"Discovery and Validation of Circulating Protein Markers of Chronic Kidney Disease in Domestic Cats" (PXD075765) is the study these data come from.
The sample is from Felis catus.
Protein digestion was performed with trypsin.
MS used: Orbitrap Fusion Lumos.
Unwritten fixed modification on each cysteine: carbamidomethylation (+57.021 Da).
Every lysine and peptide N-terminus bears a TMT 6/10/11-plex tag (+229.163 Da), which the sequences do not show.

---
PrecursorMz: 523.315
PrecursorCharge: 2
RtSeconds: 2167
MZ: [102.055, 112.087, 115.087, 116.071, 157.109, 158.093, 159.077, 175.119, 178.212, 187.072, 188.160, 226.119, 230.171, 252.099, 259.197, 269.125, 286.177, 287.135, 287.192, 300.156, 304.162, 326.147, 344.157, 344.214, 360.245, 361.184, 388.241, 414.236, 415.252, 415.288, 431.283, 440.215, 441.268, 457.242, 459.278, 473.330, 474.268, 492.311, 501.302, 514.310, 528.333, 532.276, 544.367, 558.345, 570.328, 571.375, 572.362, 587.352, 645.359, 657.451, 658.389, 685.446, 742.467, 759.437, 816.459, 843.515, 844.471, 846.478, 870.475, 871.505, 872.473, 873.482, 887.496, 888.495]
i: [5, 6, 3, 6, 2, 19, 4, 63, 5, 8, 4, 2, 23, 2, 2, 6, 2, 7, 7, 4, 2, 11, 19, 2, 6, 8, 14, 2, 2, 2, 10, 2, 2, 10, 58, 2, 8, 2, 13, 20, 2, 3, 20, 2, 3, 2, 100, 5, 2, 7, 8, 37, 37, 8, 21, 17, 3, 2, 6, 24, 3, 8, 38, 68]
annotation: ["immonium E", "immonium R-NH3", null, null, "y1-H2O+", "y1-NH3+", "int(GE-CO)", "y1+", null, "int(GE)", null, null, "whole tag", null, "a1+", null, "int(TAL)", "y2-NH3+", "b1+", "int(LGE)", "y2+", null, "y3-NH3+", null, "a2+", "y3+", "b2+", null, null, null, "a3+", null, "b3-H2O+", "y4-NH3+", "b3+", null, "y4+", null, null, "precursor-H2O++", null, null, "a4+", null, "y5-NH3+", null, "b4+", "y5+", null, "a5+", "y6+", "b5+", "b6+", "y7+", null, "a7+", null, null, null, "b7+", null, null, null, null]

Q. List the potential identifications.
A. GTALLGER (confidence 0.99)

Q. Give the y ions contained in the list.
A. y1, y2, y3, y4, y5, y6 and y7.

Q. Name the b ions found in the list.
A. b1, b2, b3, b4, b5, b6 and b7.

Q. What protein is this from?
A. Vitellogenin domain-containing protein (APOB, A0ABI7X5H2), residues 3001 to 3008.